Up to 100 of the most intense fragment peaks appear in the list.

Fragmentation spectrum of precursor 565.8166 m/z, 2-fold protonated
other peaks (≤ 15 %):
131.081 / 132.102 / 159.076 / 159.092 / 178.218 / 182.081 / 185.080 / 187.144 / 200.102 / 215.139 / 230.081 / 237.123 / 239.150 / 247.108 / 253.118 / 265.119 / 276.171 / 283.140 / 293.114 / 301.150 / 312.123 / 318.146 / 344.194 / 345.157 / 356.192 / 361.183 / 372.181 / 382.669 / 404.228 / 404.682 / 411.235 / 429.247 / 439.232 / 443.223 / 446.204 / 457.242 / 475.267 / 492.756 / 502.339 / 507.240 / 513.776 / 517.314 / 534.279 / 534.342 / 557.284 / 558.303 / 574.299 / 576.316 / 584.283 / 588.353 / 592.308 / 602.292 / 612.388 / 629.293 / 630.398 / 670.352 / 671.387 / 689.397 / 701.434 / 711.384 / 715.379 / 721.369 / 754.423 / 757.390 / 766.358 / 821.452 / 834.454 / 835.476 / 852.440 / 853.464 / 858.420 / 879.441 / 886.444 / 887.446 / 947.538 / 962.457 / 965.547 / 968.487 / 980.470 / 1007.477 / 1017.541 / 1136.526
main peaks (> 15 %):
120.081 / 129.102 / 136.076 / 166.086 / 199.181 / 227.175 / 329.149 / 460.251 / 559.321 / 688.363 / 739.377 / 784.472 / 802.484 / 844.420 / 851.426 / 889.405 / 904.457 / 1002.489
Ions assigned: {"imm. F": 120.08, "imm. Y": 136.08, "y(1)": 166.09, "a(2)": 199.18, "int QA": 200.10, "b(2)": 227.18, "int TY-CO": 237.12, "int TY-H2O": 247.11, "int TY": 265.12, "int FK": 276.17, "int QAT-H2O": 283.14, "int QAT": 301.15, "y(2)": 329.15, "int FKQ": 404.23, "int KQAT": 429.25, "int FKQA": 475.27, "b(4)": 502.34, "int LFKQ": 517.31, "b(5)-H2O": 612.39, "y(5)": 629.29, "b(5)": 630.40, "b(6)": 701.43, "y(6)-H2O": 739.38, "y(6)": 757.39, "b(7)-H2O": 784.47, "b(7)": 802.48, "y(7)-H2O": 886.44, "y(7)": 904.46, "b(8)-H2O": 947.54, "b(8)": 965.55, "y(8)": 1017.54}
Leading candidate: ILFKQATYF
Chance of being right: 99%
Competing matches: none close
Modifications: none | Elemental formula: C57H83N11O13 | Mass error: +1.3 ppm | Matched intensity: 55% | Backbone bonds with an ion: 8 of 8 | Protein match: Plasma kallikrein (KLKB1, P03952) | Location: 2-10 | Neutral mass: 1129.619 Da

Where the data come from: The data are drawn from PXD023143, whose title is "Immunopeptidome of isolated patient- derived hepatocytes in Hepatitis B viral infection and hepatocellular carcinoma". Organism(s): Homo sapiens. Sample conditions: extract: HLA-I bound peptides (immunoprecipitation). No protease step here; the peptides were measured undigested. Tandem mass spectra were obtained on Orbitrap Fusion Lumos by means of HCD fragmentation.